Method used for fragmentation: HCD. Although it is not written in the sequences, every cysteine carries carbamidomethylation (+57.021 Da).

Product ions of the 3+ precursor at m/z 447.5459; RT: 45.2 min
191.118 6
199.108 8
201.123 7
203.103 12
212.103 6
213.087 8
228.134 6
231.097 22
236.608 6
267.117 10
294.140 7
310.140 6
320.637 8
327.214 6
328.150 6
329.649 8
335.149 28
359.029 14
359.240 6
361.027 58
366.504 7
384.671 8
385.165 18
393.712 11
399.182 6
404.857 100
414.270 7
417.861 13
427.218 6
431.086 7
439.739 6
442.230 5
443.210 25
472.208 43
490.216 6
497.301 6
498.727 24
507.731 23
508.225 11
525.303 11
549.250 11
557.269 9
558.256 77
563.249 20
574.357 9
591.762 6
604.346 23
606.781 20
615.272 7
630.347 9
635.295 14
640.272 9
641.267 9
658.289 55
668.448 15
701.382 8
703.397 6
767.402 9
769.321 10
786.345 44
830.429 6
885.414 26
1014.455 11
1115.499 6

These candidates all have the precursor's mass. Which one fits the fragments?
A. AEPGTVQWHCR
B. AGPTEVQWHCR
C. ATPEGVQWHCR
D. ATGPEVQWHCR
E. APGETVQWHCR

AGPTEVQWHCR (B).

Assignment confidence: 99%
Assignments:
199.108 internal PT
203.103 internal TE-CO
213.087 internal TE-H2O
228.134 internal VQ
231.097 internal TE
236.608 y3(2+)
310.140 internal PTE-H2O
328.150 internal PTE
329.649 y4(2+)
335.149 y2
385.165 y5-NH3(2+)
404.857 y9(3+)
427.218 internal PTEV
443.210 y6(2+)
472.208 y3
498.727 y7-H2O(2+)
507.731 y7(2+)
549.250 y8-H2O(2+)
558.256 y8(2+)
606.781 y9(2+)
635.295 y10(2+)
640.272 y4-H2O
641.267 y4-NH3
658.289 y4
769.321 y5-NH3
786.345 y5
885.414 y6
1014.455 y7
1115.499 y8